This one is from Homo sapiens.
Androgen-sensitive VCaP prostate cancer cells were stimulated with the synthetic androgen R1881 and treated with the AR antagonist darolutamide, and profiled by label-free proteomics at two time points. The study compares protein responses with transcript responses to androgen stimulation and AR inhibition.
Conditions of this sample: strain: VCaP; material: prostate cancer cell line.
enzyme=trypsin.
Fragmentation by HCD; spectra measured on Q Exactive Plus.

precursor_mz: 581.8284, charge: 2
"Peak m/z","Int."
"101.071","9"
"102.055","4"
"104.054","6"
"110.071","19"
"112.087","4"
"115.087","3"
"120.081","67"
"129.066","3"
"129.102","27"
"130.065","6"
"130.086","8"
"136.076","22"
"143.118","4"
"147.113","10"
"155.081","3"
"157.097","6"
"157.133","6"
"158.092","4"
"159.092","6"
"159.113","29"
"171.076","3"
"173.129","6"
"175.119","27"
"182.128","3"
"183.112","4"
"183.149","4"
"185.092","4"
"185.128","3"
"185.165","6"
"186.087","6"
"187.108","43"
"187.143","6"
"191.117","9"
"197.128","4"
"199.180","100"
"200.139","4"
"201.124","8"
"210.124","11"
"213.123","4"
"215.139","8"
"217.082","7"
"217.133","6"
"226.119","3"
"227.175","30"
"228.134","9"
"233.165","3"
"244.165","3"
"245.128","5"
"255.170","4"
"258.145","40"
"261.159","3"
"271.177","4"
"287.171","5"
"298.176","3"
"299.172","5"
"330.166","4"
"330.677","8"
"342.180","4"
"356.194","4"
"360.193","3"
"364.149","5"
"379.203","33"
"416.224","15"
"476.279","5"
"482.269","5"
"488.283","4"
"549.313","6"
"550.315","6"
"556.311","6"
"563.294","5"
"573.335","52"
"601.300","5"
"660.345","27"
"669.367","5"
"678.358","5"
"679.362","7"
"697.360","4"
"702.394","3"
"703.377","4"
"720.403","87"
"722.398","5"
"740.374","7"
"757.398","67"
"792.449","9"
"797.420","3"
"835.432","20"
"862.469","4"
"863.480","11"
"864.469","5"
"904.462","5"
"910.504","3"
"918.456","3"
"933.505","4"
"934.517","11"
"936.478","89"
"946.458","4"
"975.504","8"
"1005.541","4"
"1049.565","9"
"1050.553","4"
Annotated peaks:
112.087,imm R-17
120.081,imm F
157.097,internal-PS-28
158.092,y1-17
173.129,internal-SL-28
175.119,y1
183.112,internal-SL-18
185.092,internal-PS
187.143,internal-IT-28
197.128,internal-IT-18
199.180,a2
201.124,internal-SL
215.139,internal-IT
217.082,internal-TD
217.133,internal-FP-28
227.175,b2
245.128,internal-FP
287.171,y5(2+)
298.176,internal-PSL
330.166,internal-ITD
364.149,internal-TDF
476.279,y4
556.311,y5-17
573.335,y5
669.367,b6-18
702.394,y6-18
703.377,y6-17
720.403,y6
835.432,y7
936.478,y8
1049.565,y9
Putative peptide: IITDFPSLTR (99%)
PTMs: none; Elemental formula: C53H87N13O16; Monoisotopic mass: 1161.6394 Da; Share of listed intensity explained: 48%; Bonds covered: 7 of 9; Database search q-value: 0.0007; Protein match: MANSC domain-containing protein 1 (MANSC1, Q9H8J5); Protein's organism: Homo sapiens
Probable co-eluting peptide: SVAFPPFPSGR [z=2] - b2 187.108, b3 258.145, y4 416.224, y5 563.294, y6 660.345, y7 757.398, y8 904.462, y9 975.504